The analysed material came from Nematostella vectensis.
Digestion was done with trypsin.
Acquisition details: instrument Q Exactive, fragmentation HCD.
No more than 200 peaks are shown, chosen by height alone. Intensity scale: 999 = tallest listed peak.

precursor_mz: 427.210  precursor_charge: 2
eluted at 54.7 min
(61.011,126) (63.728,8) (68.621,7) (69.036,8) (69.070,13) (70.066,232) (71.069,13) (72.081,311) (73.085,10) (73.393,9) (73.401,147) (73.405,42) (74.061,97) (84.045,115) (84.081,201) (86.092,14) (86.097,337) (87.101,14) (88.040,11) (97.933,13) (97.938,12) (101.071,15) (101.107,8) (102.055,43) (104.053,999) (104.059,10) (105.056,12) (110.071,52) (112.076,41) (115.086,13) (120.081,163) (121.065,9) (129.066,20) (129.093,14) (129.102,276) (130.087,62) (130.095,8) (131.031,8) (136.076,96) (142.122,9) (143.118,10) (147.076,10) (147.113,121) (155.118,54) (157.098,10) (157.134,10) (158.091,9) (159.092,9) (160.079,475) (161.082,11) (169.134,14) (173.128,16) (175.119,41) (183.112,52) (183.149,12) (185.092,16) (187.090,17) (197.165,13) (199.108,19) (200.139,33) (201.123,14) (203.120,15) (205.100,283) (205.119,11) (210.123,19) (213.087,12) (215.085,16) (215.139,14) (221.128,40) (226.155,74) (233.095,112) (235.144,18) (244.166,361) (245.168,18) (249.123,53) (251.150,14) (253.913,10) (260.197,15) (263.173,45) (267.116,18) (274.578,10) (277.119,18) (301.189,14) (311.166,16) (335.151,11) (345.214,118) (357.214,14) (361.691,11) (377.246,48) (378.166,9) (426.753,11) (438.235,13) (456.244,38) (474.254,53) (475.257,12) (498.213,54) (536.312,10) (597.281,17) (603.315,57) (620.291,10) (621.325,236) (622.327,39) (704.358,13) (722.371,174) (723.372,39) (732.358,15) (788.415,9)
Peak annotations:
mz,ion
147.113,y1
244.166,y2
345.214,y3
474.254,y4
621.325,y5
311.166,y5++
722.371,y6
361.691,y6++
233.095,b2
129.102,y1-H2O
130.087,y1-NH3
226.155,y2-H2O
456.244,y4-H2O
603.315,y5-H2O
704.358,y6-H2O
215.085,b2-H2O
205.100,a2
199.108,internal TP
221.128,internal TF-CO
249.123,internal TF
277.119,internal FE
378.166,internal TFE
70.066,immonium P
74.061,immonium T
84.045,immonium E-H2O
84.081,immonium K-NH3
101.107,immonium K
102.055,immonium E
104.053,immonium M
120.081,immonium F
71.069,immonium P 13C
105.056,immonium M 13C
245.168,y2 13C
475.257,y4 13C
622.327,y5 13C
723.372,y6 13C
Interpretation: MTFETPK
Probability correct: 0.99
Modified residues: none | Theoretical neutral mass: 852.4051 Da | From protein: DUF3456 domain-containing protein (NEMVEDRAFT_v1g240423, A7RSQ2) | Order not fixed by the main ion series: none